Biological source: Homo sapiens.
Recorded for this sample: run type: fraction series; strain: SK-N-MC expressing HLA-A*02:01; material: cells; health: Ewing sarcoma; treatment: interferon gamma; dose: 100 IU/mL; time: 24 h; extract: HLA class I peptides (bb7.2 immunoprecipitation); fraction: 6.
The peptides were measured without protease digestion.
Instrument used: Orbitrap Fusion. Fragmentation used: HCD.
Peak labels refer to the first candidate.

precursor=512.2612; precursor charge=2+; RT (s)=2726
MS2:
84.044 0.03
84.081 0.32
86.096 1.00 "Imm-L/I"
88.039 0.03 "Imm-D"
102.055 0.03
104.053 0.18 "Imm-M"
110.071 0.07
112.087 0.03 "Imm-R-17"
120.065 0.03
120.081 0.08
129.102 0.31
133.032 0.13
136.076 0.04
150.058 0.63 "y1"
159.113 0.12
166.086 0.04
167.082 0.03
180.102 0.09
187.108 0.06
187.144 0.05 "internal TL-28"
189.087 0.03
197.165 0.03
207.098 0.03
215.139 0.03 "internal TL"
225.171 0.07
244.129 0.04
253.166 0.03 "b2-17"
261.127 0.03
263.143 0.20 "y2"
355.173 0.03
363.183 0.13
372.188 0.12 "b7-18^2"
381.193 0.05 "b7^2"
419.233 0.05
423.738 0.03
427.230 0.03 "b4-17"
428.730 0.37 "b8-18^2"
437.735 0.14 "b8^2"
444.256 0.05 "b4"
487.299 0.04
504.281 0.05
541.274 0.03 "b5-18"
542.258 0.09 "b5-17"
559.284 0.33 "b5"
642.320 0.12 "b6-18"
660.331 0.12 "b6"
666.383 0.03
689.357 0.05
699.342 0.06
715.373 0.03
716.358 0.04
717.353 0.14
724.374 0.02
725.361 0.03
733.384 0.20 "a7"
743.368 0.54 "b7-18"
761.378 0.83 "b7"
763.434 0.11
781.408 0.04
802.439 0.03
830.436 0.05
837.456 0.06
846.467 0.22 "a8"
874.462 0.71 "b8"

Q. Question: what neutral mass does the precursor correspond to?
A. 1022.508 Da, from (m/z − 1.00728) × 2.

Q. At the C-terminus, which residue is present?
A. The residue is methionine (M).

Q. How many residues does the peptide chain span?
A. Peptide length = 9 residues.

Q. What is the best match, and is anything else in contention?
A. RLSSDTTLM
ID confidence: 99%
Other candidates: none found

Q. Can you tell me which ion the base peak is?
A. The signal at m/z 86.096 is annotated Imm-L/I: the immonium ion of leucine or isoleucine.

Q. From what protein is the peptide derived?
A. Antigen peptide transporter 2 (TAP2, Q03519), residues 252 to 260.